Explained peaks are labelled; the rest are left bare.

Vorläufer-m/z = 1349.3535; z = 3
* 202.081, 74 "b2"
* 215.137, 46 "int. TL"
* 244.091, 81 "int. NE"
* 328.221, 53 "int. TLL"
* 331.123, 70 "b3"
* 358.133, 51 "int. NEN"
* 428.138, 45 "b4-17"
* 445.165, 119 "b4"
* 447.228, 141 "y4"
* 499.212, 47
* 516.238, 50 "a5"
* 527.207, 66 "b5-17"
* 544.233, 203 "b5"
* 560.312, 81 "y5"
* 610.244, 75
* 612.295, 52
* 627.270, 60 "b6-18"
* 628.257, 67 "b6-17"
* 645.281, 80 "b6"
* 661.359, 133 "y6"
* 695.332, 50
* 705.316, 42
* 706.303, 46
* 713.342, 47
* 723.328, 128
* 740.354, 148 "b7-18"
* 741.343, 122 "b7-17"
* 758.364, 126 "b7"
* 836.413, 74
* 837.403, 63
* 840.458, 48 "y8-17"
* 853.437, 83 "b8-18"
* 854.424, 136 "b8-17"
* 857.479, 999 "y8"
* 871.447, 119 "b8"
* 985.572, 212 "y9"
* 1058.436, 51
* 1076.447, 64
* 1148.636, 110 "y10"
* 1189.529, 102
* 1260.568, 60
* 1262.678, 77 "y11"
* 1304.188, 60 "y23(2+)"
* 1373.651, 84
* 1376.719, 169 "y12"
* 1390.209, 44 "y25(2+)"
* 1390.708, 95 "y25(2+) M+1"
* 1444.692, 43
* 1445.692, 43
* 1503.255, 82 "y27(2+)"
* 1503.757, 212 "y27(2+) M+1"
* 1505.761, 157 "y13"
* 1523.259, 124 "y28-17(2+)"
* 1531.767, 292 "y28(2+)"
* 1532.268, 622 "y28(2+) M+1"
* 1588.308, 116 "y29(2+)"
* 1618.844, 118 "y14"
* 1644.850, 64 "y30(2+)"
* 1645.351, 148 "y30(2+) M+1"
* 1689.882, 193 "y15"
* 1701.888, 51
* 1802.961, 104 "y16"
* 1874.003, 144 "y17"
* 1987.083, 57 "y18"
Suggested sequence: SNENVTLLIGPEGDFSEKEIALALENNYKPVTLGNTR
Estimated probability: 99%
Calculated monoisotopic mass: 4045.0644 Da | Precursor mass error: -6.4 ppm | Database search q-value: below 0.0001 | Protein match: Ribosomal RNA small subunit methyltransferase E (Fjoh_4594, A5FB28) | Protein's organism: Flavobacterium johnsoniae | Precursor neutral mass: 4045.039 Da

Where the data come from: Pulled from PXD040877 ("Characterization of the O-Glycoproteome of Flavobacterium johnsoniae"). In terms of species, the sample is from Flavobacterium johnsoniae UW101. Peptides were generated by digestion with trypsin. The peptides were measured on Orbitrap Fusion Lumos.